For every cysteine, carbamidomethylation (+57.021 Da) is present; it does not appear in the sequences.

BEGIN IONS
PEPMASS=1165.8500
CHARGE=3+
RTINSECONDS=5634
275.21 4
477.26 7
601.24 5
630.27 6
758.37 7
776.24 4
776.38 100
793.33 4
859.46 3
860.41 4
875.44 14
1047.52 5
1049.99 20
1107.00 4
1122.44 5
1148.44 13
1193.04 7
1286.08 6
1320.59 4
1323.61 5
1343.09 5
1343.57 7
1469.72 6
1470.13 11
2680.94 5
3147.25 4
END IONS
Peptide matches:
* NAEQN(+0.98)GPVDGQGDNPGPQAAEQGTDTAVPSDSDKK, 0.40
* NAEQNGPVDGQ(+0.98)GDNPGPQAAEQGTDTAVPSDSDKK, 0.20
* N(+0.98)AEQNGPVDGQGDNPGPQAAEQGTDTAVPSDSDKK, 0.10
* NAEQNGPVDGQGDNPGPQAAEQGTDTAVPSDSDKK at M+1, 0.10
Taxon: Homo sapiens
Annotated peaks for the first candidate: 275.21 -> y2, 477.26 -> y4, 630.27 -> internal PSDSDK, 758.37 -> y7-H2O, 776.38 -> y7, 793.33 -> b8-H2O, 860.41 -> y17 2+, 875.44 -> y8, 1047.52 -> y10, 1049.99 -> y21 2+, 1107.00 -> y22 2+, 1193.04 -> y24 2+, 1343.09 -> y27 2+

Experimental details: Species of origin: Homo sapiens. The sample: material: glioblastoma cell line cells. Fragmented using HCD.